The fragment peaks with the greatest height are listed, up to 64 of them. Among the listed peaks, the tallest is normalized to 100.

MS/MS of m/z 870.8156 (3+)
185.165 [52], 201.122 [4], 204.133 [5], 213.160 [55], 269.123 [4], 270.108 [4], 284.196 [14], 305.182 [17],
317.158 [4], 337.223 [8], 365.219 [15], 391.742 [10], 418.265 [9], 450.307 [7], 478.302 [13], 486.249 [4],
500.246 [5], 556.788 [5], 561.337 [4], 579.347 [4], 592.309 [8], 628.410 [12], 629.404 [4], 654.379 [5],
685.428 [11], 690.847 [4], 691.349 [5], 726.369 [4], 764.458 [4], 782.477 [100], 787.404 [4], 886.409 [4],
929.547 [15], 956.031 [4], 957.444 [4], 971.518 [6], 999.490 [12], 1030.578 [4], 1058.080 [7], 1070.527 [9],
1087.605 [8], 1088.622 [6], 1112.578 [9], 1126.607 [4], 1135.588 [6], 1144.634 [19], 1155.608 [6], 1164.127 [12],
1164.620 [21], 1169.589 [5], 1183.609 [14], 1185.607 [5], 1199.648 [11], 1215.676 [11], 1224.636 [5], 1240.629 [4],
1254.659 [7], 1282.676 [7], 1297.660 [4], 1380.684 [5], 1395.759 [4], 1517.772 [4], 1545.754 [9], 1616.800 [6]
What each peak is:
782.477 y8
213.160 b2
185.165 a2
1164.620 y23(2+) iso1
1144.634 y12
305.182 y3
365.219 int(PGPL)
929.547 y9
284.196 b3
478.302 int(PGPLI)
1164.127 y23(2+)
628.410 y6
1215.676 y13
685.428 y7
1199.648 y24(2+)
391.742 y8(2+)
418.265 y4
1087.605 y11
1058.080 y21(2+)
1282.676 b12
1155.608 y23-NH3(2+)
1088.622 y11 iso1
204.133 y2
1169.589 b11
270.108 int(PDG)
629.404 y6 iso1
764.458 y8-H2O
956.031 y19(2+)
579.347 int(PGPLIT)
1395.759 b13
1030.578 y10
201.122 y4-NH3(2+)
1126.607 y12-H2O
Peptide call: VIAPDGFPRDTILAGGTFPGPLITGK
Estimated probability: 99%
Error: +1.2 ppm
Intensity explained: 72%
Backbone bonds with an ion: 17 of 25
Source protein: laccase (lcc1, Q9P8G4)

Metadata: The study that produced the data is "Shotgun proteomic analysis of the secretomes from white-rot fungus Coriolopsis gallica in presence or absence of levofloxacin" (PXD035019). This sample is of Coriolopsis gallica origin. Recorded for this sample: strain: CLBE55 (BRFM 3473); material: culture supernatant (secretome); medium: M7 medium with 300 µM CuSO4. The sample was digested using trypsin. What were the spectra measured on? Q Exactive HF.